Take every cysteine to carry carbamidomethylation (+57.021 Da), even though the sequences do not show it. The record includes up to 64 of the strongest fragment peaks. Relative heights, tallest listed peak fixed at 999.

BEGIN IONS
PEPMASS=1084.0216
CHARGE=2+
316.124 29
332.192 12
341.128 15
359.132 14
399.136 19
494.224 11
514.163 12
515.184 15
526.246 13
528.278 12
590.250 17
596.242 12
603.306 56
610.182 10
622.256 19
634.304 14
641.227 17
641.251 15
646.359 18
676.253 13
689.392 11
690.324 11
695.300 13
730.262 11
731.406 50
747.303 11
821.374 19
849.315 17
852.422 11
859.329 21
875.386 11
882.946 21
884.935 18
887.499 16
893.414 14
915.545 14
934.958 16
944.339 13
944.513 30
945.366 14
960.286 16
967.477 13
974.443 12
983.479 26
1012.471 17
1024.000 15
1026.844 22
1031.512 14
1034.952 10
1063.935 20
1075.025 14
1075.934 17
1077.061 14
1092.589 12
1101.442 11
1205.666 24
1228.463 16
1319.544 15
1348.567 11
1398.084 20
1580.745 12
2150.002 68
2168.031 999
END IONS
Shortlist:
1. AMNSEVDESLFGGVKPSSQGK 0.90
Calculated monoisotopic mass: 2166.0263 Da
Intensity explained: 14%
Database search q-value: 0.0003
Source protein: Cilia- and flagella-associated protein 45 (Cfap45, Q9D9U9)
Peaks accounted for:
332.192 → y3 +QGK
603.306 → y6 +PSS
731.406 → y7 +K
887.499 → y9 +GV
944.513 → y10 +G
646.359 → y13++ +SLF
747.303 → b7
515.184 → b5-H2O
730.262 → b7-NH3
859.329 → b8-NH3
945.366 → b9-H2O
1319.544 → b13-H2O
1075.025 → prec-H2O++

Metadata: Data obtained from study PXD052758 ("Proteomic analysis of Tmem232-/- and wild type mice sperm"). Sample source (organism): Mus musculus. Recorded for this sample: material: sperm from caudal epididymis; time: 8 weeks old; multiplexed genotypes: Tmem232 knockout and wild type. The proteins underwent trypsin digestion. MS/MS acquired on timsTOF Pro. Fragment m/z values are singly charged equivalents where a charge could be assigned, and as recorded otherwise.